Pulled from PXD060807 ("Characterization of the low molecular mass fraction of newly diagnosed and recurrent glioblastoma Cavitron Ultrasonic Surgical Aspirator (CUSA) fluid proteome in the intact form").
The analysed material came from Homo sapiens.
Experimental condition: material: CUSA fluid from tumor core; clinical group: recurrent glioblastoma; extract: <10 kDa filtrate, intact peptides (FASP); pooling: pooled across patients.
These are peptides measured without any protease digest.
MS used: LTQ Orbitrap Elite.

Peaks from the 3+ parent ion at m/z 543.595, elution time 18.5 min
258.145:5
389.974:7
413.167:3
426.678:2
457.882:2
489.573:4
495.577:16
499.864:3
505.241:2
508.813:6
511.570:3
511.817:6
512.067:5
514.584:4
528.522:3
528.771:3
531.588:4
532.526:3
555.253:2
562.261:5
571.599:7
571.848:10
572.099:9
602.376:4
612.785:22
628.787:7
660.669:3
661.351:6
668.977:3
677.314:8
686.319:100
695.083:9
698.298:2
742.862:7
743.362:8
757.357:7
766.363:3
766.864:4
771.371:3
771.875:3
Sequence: SGIFTNTKESSSHHP 0.99
Modified residues: none | Elemental formula: C69H105N21O25 | Share of listed intensity explained: 62% | Bond coverage: 7 of 14 | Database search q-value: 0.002 | Source protein: Fibrinogen alpha chain (FGA, P02671) | Protein positions: 551-565 | Measured neutral mass: 1627.763 Da
Annotation:
* 505.241 = y(9)++
* 562.261 = y(10)++
* 612.785 = y(11)++
* 686.319 = y(12)++
* 457.882 = y(12)+++
* 742.862 = y(13)++
* 495.577 = y(13)+++
* 771.371 = y(14)++
* 514.584 = y(14)+++
* 258.145 = b(3)
* 757.357 = b(14)++
* 677.314 = y(12)-H2O++
* 743.362 = y(13)++ isotope
* 771.875 = y(14)++ isotope